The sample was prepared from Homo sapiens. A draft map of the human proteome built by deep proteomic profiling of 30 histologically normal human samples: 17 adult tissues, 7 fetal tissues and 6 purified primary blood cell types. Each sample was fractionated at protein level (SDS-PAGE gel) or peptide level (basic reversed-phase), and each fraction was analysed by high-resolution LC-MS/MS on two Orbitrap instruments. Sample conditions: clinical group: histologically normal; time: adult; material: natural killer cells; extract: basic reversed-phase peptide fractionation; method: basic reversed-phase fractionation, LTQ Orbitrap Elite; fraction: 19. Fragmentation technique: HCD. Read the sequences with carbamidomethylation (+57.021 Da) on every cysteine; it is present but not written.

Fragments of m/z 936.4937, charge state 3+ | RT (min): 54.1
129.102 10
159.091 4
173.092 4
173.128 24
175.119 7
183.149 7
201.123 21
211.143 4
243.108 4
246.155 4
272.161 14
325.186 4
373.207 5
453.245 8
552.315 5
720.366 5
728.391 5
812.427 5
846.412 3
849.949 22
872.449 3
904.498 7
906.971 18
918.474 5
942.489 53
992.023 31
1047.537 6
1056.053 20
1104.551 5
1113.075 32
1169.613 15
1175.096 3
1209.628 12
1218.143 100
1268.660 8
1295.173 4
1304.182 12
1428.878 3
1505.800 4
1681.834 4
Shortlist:
- TVATPLNQVANPNSAIFGGARPREEVV (highly likely)
PTMs: none
Molecular formula: C122H199N37O39
Precursor mass error: -4.7 ppm
Share of listed intensity explained: 87%
From protein: Eukaryotic translation initiation factor 4H (EIF4H, Q15056)
Neutral mass: 2806.459 Da
Residues the ladder does not order: T1-V2, P12-R21, P22-V27
Ion assignments: {"y6+": 728.391, "y16++": 849.949, "y17++ +N": 906.971, "y18++ +A": 942.489, "y19++ +V": 992.023, "y20++ +Q": 1056.053, "y21++ +N": 1113.075, "y22++ +L": 1169.613, "y23++ +P": 1218.143, "y24++ +T": 1268.660, "y25++ +A": 1304.182, "b2+ +TV": 201.123, "b3+ +A": 272.161, "b4+ +T": 373.207, "y20-NH3++": 1047.537, "y21-NH3++": 1104.551, "y23-NH3++": 1209.628, "y25-H2O++": 1295.173, "a2+": 173.128, "internal-AT": 173.092, "internal-PL-CO": 183.149, "internal-PL": 211.143, "internal-NQ": 243.108, "internal-PLN": 325.186, "internal-PLNQ": 453.245, "internal-PLNQV": 552.315}